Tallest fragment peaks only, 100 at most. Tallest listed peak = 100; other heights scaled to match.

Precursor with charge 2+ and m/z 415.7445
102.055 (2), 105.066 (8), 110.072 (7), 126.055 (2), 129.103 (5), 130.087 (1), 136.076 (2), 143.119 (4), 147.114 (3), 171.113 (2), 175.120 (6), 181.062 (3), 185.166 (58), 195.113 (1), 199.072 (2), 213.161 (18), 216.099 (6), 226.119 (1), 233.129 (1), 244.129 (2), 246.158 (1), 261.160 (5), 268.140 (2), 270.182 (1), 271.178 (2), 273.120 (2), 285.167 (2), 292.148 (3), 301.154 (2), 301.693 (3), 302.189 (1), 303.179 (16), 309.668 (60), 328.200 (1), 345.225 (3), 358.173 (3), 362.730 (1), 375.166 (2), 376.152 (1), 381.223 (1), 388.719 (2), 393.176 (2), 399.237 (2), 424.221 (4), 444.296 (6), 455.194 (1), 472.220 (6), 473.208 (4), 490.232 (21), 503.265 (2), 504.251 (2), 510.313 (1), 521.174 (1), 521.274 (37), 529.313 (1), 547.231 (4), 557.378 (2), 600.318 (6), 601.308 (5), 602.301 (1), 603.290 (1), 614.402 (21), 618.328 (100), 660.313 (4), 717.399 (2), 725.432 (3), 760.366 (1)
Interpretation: IVPPYNK
Confidence in the match: 99%
Modified residues: none; Formula: C40H63N9O10; Monoisotopic mass: 829.4698 Da; Cleavages seen: 6 of 6; Protein match: Basic membrane protein (DEACI_0588, A0A8S0XX55); Species: Acididesulfobacillus acetoxydans; Neutral mass: 829.474 Da; Stretches of unproven order: none
Peak annotations: y1 at 147.114; y2 at 261.160; y3 at 424.221; y4 at 521.274; y5 at 618.328; y5++ at 309.668; y6 at 717.399; b2 at 213.161; y1-H2O at 129.103; y1-NH3 at 130.087; y2-NH3 at 244.129; y4-H2O at 503.265; y4-NH3 at 504.251; y5-NH3++ at 301.154; a2 at 185.166; PP internal at 195.113; PYN internal at 375.166; PPYN internal at 472.220; imm(Y) at 136.076

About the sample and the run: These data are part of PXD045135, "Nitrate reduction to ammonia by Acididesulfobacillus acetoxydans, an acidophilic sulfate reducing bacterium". Species sampled: Acididesulfobacillus acetoxydans. The sample: strain: DSM 29876; material: cells; medium: anoxic basal medium with glycerol and yeast extract; time: mid-exponential phase; treatment: nitrate as electron acceptor (20 mM nitrate). Proteolysis: trypsin. Measured on Orbitrap Exploris 480 (HCD).